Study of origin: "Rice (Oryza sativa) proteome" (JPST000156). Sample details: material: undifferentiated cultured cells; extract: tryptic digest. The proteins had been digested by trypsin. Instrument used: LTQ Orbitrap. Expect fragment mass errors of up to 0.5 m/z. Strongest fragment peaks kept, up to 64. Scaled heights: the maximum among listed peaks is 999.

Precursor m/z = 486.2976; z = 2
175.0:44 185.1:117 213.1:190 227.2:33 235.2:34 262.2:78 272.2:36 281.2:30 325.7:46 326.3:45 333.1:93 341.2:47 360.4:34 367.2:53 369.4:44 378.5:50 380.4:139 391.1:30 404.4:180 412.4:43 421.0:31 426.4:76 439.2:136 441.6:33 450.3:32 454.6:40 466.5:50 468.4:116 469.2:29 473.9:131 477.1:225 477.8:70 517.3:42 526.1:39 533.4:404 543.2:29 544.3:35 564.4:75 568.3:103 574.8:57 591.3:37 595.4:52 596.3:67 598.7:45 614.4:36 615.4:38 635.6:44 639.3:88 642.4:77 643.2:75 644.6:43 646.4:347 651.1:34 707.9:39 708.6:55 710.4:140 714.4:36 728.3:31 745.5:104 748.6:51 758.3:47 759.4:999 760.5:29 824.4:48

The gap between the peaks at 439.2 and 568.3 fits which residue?
Difference 129.1, in line with glutamate (E) (residue mass 129.0).

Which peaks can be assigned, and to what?
175.0 → y1+
262.2 → y2+
333.1 → y3+
404.4 → y4+
533.4 → y5+
646.4 → y6+
759.4 → y7+
380.4 → y7++
213.1 → b2+
326.3 → b3+
439.2 → b4+
568.3 → b5+
639.3 → b6+
710.4 → b7+
185.1 → a2+
477.1 → p-H2O++
760.5 → y7+ isotope

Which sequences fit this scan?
{"LVILEAASR": "99%"}

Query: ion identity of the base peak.
Peak m/z 759.4 -> y7+: the last 7 residues (ILEAASR), charge 1+.